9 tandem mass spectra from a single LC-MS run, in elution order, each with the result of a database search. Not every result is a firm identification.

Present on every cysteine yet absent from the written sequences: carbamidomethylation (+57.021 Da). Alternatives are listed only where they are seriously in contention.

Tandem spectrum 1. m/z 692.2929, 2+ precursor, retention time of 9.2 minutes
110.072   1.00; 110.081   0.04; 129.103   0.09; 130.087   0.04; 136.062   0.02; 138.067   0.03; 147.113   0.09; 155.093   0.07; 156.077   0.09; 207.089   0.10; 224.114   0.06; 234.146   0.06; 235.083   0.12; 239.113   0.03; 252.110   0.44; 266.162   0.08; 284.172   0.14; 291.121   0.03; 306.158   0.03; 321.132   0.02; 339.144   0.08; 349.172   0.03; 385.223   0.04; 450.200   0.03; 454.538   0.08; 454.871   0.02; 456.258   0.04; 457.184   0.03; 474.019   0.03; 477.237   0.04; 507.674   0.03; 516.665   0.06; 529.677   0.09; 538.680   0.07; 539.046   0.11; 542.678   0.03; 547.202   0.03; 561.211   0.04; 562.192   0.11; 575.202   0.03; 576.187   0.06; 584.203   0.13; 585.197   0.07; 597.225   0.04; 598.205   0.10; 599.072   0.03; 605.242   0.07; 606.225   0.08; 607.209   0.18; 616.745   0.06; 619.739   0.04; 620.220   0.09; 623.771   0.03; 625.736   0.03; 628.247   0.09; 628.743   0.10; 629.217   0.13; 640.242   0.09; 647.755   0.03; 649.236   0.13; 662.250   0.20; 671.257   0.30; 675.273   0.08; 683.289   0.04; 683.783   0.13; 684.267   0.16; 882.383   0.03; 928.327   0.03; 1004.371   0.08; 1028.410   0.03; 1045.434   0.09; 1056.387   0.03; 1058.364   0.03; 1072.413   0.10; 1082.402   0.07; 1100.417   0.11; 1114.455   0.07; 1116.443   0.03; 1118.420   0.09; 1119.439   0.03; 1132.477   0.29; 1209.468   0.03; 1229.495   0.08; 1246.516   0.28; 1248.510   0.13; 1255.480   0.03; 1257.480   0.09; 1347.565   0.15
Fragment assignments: nothing assigned
Suggested sequence: none found

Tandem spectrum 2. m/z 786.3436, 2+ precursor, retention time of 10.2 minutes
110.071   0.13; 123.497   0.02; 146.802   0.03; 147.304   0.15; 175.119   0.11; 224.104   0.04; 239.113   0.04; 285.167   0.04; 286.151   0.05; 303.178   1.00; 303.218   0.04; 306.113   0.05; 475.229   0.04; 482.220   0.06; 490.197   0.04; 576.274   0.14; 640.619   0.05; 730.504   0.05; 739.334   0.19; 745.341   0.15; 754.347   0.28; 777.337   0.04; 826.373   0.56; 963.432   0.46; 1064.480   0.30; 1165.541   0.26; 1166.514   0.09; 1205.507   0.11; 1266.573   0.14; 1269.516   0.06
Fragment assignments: 175.119 is y1, 303.178 is y2, 475.229 is y4, 576.274 is y5, 739.334 is y6, 826.373 is y7, 963.432 is y8, 482.220 is y8++, 1064.480 is y9, 1165.541 is y10, 1266.573 is y11, 306.113 is b3, 1269.516 is b12, 285.167 is y2-H2O, 286.151 is y2-NH3, 490.197 is b5-H2O, 1205.507 is b12-CH4SO, 754.347 is precursor-CH4SO++, 777.337 is precursor-H2O++, 239.113 is int TH, 110.071 is Imm-H
Suggested sequence: GTM(+15.99)TTTHSYTGDQR [firm]
Precursor error: +2.8 ppm; Bond coverage: 10 of 13; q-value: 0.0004

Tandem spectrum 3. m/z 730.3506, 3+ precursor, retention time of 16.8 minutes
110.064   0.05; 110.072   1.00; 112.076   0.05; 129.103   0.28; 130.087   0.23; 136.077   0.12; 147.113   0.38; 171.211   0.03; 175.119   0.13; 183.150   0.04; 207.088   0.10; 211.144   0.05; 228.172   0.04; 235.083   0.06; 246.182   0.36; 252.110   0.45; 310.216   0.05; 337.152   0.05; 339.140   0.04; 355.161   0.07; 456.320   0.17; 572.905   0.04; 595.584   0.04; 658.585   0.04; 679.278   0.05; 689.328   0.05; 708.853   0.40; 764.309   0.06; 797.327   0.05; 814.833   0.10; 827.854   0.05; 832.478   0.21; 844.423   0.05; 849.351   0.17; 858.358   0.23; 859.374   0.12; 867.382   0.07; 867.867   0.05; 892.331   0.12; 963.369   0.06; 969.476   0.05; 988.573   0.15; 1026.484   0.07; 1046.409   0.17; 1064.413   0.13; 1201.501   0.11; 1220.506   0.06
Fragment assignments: nothing assigned
Suggested sequence: no confident match

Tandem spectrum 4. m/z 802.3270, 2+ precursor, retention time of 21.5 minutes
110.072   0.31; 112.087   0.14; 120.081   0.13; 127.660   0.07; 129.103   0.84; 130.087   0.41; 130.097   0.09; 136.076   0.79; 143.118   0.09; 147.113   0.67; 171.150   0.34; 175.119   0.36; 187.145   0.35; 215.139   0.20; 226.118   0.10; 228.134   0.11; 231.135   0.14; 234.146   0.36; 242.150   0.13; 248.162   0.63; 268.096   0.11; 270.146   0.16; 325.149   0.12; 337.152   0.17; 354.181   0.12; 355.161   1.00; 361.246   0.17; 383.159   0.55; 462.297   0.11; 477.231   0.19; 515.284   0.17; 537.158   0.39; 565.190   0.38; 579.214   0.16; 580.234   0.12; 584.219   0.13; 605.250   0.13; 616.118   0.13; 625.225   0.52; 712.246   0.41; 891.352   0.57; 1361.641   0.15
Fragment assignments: nothing assigned
Suggested sequence: unassigned

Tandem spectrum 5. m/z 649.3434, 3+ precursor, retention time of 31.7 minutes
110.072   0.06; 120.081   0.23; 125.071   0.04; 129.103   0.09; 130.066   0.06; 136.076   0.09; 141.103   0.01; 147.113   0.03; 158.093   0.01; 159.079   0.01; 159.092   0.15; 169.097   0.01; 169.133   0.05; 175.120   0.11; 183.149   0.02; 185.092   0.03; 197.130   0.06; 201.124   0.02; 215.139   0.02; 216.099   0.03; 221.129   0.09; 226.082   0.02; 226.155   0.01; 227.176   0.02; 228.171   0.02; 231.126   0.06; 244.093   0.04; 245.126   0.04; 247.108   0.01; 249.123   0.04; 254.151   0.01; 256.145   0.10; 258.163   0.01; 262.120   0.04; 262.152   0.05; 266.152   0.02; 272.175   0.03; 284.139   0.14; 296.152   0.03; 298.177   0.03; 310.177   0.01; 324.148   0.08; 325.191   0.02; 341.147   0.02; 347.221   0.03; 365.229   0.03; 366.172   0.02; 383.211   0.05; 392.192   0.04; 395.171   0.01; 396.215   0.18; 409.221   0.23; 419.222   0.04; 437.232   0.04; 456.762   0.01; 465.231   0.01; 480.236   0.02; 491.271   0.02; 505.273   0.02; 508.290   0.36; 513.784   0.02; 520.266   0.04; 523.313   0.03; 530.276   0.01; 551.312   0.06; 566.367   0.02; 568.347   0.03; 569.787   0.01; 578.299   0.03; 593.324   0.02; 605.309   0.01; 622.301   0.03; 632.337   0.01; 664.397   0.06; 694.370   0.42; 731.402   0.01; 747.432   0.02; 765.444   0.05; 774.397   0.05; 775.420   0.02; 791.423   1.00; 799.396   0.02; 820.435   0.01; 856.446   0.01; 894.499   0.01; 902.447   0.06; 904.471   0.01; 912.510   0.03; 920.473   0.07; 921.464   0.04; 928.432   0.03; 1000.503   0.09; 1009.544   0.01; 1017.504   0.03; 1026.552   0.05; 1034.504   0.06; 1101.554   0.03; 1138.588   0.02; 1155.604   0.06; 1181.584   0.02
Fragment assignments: 175.120 is y1, 262.152 is y2, 409.221 is y3, 508.290 is y4, 694.370 is y5, 791.423 is y6, 396.215 is y6++, 920.473 is y7, 1034.504 is y8, 1181.584 is y9, 228.171 is b2, 365.229 is b3, 551.312 is b4, 664.397 is b5, 765.444 is b6, 912.510 is b7, 456.762 is b7++, 1026.552 is b8, 513.784 is b8++, 1155.604 is b9, 578.299 is b9++, 158.093 is y1-NH3, 245.126 is y2-NH3, 392.192 is y3-NH3, 491.271 is y4-NH3, 774.397 is y6-NH3, 902.447 is y7-H2O, 347.221 is b3-H2O, 747.432 is b6-H2O, 894.499 is b7-H2O, 1009.544 is b8-NH3, 505.273 is b8-NH3++, 1138.588 is b9-NH3, 569.787 is b9-NH3++, 523.313 is a4, 197.130 is int IT-H2O, 215.139 is int IT, 216.099 is int NE-CO, 221.129 is int TF-CO, 226.082 is int NE-H2O, 244.093 is int NE, 249.123 is int TF, 256.145 is int PW-CO, 262.120 is int FN, 284.139 is int PW, 296.152 is int HW-CO, 324.148 is int HW, 341.147 is int NEP, 383.211 is int PWV, 437.232 is int HWI, 530.276 is int PWVF, 110.072 is Imm-H, 120.081 is Imm-F, 159.092 is Imm-W
Suggested sequence: VKHWITFNEPWVFSR [firm]
Precursor error: +4.4 ppm; Bond coverage: 13 of 14; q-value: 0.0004

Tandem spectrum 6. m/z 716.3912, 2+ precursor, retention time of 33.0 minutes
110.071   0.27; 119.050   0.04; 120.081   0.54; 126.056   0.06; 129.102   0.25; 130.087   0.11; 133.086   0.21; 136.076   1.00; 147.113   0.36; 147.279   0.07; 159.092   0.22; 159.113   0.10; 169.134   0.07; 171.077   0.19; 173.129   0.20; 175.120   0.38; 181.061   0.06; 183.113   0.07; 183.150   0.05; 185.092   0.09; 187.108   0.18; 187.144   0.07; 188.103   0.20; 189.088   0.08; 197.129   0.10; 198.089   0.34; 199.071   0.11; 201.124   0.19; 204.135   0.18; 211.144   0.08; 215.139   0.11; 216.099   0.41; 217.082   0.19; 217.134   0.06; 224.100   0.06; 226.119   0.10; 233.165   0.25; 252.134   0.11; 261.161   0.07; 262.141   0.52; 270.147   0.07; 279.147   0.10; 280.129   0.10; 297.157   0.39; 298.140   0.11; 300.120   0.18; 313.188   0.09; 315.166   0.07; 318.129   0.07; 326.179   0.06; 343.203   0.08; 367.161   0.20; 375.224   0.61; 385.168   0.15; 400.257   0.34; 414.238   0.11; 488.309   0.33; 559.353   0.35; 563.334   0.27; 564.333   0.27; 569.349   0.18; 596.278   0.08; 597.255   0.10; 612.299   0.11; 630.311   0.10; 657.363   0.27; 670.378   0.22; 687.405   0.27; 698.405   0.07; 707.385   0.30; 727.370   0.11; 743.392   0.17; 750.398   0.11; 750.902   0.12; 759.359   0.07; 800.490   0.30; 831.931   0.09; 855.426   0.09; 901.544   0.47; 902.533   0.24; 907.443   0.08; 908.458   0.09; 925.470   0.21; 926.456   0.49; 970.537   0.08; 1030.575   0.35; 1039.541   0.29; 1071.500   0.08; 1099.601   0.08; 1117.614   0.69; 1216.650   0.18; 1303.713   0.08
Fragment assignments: 147.113 is y1, 262.141 is y2, 375.224 is y3, 488.309 is y4, 687.405 is y6, 800.490 is y7, 901.544 is y8, 1030.575 is y9, 1117.614 is y10, 1303.713 is y12, 216.099 is b2, 315.166 is b3, 129.102 is y1-H2O, 130.087 is y1-NH3, 670.378 is y6-NH3, 1099.601 is y10-H2O, 198.089 is b2-H2O, 199.071 is b2-NH3, 297.157 is b3-H2O, 298.140 is b3-NH3, 727.370 is b7-H2O, 855.426 is b8-H2O, 926.456 is b9-H2O, 1039.541 is b10-H2O, 188.103 is a2, 707.385 is precursor-H2O++, 159.113 is int SV-CO, 187.108 is int SV, 187.144 is int TL-CO, 189.088 is int SE-CO, 197.129 is int TL-H2O, 215.139 is int TL, 217.082 is int SE, 300.120 is int SET-H2O, 313.188 is int LQA, 318.129 is int SET, 414.238 is int TLQA
Suggested sequence: QSVSETLQAIIDK [firm]
Precursor error: +4.3 ppm; Bond coverage: 11 of 12; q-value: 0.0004

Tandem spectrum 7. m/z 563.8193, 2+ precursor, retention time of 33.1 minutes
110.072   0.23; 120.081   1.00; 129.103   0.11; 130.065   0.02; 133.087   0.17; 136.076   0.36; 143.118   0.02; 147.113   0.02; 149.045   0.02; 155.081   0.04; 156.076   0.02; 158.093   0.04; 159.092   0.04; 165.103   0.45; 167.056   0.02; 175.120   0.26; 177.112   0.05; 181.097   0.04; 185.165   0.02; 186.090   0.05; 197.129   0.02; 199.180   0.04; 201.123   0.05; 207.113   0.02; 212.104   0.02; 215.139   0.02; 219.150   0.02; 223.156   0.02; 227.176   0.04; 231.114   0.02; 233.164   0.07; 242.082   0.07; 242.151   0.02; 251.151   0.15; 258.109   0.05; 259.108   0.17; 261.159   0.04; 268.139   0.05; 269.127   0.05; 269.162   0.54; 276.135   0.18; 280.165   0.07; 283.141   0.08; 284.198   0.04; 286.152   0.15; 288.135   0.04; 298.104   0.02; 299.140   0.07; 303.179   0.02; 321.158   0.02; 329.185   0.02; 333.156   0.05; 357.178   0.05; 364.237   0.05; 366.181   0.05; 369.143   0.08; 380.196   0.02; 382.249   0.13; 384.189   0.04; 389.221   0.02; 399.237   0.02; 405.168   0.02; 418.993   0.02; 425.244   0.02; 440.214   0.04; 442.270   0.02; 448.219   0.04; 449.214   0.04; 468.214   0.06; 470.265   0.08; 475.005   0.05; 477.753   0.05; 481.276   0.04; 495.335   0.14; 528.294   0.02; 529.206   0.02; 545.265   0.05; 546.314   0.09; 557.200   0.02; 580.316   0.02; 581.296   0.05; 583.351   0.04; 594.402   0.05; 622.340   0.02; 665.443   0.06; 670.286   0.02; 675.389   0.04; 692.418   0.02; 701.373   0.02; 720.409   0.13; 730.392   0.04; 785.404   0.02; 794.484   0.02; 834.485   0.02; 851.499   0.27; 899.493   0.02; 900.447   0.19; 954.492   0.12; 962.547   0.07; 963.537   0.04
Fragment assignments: 269.162 is y2, 382.249 is y3, 495.335 is y4, 594.402 is y5, 665.443 is y6, 794.484 is y7, 851.499 is y8, 276.135 is b2, 333.156 is b3, 251.151 is y2-H2O, 364.237 is y3-H2O, 962.547 is y9-NH3, 481.276 is y9-H2O++, 259.108 is b2-NH3, 258.109 is int GEA, 284.198 is int AVL, 357.178 is int GEAV, 110.072 is Imm-H, 120.081 is Imm-F
Suggested sequence: FQGEAVLLHL [firm]
Precursor error: +5.1 ppm; Bond coverage: 7 of 9; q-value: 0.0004

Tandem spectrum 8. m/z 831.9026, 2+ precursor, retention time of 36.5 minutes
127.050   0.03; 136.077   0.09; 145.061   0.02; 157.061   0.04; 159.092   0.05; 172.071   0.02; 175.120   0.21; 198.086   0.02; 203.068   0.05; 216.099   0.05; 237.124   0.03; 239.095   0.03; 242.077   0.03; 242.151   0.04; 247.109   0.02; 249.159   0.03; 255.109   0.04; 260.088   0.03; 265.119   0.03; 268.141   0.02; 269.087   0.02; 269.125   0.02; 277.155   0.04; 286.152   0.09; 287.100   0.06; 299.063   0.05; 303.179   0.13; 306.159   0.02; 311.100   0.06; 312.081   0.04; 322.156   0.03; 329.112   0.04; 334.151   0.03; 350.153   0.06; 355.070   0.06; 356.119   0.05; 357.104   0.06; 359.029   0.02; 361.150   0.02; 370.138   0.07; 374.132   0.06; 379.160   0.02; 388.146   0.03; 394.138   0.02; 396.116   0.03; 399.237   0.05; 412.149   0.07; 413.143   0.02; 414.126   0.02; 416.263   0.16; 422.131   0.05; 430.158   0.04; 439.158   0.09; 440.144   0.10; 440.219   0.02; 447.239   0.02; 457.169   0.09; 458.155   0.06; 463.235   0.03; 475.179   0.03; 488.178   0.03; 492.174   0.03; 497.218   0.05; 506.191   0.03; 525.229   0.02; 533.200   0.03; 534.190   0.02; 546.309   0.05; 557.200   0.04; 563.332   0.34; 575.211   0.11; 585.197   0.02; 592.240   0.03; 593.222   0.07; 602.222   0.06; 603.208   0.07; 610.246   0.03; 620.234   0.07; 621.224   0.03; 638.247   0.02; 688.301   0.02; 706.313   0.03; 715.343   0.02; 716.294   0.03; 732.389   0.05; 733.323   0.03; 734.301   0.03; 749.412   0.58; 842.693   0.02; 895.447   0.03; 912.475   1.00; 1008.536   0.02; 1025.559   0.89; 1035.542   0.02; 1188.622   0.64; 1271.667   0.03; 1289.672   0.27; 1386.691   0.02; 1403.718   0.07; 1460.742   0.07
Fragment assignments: 175.120 is y1, 303.179 is y2, 912.475 is y9, 1025.559 is y10, 1188.622 is y11, 1289.672 is y12, 1403.718 is y13, 1460.742 is y14, 203.068 is b2, 260.088 is b3, 374.132 is b4, 475.179 is b5, 638.247 is b6, 286.152 is y2-NH3, 895.447 is y9-NH3, 1008.536 is y10-NH3, 1271.667 is y12-H2O, 1386.691 is y13-NH3, 242.077 is b3-H2O, 356.119 is b4-H2O, 357.104 is b4-NH3, 457.169 is b5-H2O, 458.155 is b5-NH3, 620.234 is b6-H2O, 621.224 is b6-NH3, 733.323 is b7-H2O, 734.301 is b7-NH3, 127.050 is int SG-H2O, 145.061 is int SG, 172.071 is int GN, 216.099 is int NT, 237.124 is int TY-CO, 247.109 is int TY-H2O, 249.159 is int YL-CO, 265.119 is int TY, 277.155 is int YL, 136.077 is Imm-Y
Suggested sequence: DSGNTYLSAGHSIGQR [tentative] / DSNGTYLSAGHSIGQR [speculative]
Two adjacent residues could be the other way round.

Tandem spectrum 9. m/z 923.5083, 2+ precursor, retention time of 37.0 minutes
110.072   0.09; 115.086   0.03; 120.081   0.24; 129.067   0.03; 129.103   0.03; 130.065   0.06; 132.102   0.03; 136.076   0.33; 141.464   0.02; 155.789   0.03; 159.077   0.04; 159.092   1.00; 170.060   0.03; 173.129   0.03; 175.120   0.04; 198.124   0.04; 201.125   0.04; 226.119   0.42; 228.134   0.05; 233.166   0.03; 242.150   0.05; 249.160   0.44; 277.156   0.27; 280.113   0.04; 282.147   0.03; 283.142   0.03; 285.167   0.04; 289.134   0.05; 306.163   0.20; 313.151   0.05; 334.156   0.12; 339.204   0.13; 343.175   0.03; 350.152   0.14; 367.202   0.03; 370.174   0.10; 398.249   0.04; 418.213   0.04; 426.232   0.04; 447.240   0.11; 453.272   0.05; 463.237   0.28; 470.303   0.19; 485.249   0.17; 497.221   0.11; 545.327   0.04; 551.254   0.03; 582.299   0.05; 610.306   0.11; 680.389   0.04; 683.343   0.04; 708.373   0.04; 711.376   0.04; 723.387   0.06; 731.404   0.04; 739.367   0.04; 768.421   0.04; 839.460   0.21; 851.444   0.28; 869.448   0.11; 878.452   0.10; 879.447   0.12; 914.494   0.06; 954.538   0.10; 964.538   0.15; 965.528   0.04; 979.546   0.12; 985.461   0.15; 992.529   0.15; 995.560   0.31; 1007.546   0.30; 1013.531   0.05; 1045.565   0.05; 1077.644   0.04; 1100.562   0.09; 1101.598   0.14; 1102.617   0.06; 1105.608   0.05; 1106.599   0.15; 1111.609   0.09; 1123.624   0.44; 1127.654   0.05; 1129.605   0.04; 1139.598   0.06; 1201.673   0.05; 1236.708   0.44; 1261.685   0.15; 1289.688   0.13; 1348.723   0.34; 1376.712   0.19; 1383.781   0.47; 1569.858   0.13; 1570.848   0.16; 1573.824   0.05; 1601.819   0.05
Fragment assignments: nothing assigned
Suggested sequence: none found

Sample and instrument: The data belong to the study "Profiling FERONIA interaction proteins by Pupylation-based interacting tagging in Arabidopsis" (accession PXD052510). This sample is of Arabidopsis thaliana origin. The sample: strain: Col-0; extract: anti-FLAG immunoprecipitation of pupylated proteins. The proteins underwent trypsin digestion. Acquisition: HCD on Orbitrap Fusion Lumos.